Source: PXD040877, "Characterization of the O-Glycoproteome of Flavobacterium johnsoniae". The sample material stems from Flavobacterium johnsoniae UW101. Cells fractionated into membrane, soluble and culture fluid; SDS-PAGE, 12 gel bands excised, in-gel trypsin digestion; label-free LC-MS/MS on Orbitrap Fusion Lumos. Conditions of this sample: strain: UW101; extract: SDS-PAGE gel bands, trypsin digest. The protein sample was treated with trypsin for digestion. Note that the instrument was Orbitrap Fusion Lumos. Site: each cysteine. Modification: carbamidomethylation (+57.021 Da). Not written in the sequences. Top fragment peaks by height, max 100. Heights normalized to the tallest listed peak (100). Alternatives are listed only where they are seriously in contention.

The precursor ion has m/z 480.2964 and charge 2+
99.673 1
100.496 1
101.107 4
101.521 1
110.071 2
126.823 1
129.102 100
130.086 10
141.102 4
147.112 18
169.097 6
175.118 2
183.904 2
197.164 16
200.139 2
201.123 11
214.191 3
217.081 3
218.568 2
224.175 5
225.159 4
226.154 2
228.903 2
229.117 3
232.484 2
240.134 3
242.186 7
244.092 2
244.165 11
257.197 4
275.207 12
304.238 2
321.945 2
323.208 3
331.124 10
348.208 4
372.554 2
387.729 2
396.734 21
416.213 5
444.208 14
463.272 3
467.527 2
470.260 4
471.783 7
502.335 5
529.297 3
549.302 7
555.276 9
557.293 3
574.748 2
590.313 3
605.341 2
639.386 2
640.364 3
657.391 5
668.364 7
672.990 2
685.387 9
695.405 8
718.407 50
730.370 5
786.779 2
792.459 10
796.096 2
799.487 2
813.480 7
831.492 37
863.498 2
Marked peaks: 147.112 (y1); 275.207 (y2); 502.335 (y4); 718.407 (y6); 831.492 (y7); 242.186 (b2); 685.387 (b6); 813.480 (b7); 129.102 (y1-H2O); 130.086 (y1-NH3); 257.197 (y2-H2O); 224.175 (b2-H2O); 225.159 (b2-NH3); 555.276 (b5-NH3); 668.364 (b6-NH3); 101.107 (a1); 214.191 (a2); 657.391 (a6); 471.783 (p-NH3²⁺); 331.124 (SEN internal); 444.208 (ISEN internal)
Likeliest peptide: KISENIKK (very high, 98%)
Elemental formula: C42H78N12O13 | Calculated mass: 958.5811 Da | Intensity explained: 64% | Cleavages seen: 5 of 7 | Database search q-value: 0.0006 | Protein match: Bestrophin (Fjoh_2942, A5FFR1) | Residues: 274-281 | Precursor neutral mass: 958.578 Da